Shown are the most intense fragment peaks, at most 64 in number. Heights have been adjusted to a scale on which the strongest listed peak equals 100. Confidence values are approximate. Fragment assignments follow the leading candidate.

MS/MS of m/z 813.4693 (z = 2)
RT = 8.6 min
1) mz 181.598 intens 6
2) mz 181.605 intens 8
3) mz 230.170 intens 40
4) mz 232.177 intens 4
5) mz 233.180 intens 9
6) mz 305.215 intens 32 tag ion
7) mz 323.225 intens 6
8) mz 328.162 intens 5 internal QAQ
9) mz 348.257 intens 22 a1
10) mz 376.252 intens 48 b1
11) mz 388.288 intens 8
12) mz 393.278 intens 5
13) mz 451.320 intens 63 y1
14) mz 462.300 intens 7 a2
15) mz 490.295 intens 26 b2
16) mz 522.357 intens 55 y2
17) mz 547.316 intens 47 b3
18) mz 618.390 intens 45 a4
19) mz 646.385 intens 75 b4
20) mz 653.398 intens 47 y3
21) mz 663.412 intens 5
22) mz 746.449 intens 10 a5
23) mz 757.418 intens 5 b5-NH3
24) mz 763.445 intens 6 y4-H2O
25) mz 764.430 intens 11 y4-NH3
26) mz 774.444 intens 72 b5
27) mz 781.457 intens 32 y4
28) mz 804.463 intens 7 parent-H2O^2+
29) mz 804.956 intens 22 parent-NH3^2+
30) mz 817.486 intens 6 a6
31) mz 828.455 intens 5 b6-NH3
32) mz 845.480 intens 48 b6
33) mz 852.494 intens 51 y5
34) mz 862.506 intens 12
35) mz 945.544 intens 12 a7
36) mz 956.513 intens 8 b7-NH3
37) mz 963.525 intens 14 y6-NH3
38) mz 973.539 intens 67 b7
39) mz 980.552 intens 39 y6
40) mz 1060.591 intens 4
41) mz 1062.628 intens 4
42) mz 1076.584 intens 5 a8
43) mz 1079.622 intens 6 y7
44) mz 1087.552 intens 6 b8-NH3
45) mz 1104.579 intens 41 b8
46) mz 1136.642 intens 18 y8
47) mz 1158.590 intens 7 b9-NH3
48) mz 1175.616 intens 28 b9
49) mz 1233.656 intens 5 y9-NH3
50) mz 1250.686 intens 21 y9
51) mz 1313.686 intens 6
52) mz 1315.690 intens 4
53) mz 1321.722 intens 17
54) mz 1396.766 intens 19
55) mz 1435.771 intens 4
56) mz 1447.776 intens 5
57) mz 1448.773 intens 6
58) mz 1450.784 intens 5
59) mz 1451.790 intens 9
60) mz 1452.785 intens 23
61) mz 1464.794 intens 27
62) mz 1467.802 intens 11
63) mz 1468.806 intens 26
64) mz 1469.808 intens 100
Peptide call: [+304.2071]-ANGVQAQMAK[+304.2071]
Confidence in the match: 0.99
PTMs: a TMTpro tag on the N-terminus and a TMTpro tag on K10 | Bonds covered: 9 of 9 | Neutral mass: 1624.924 Da

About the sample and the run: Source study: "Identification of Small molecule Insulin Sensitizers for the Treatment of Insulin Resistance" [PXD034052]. Sample: Mus musculus. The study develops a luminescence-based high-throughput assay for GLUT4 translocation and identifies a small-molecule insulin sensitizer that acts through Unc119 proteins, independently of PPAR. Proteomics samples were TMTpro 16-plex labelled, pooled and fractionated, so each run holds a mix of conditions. The proteins had been digested by trypsin. Run on Orbitrap Eclipse, fragmented with HCD.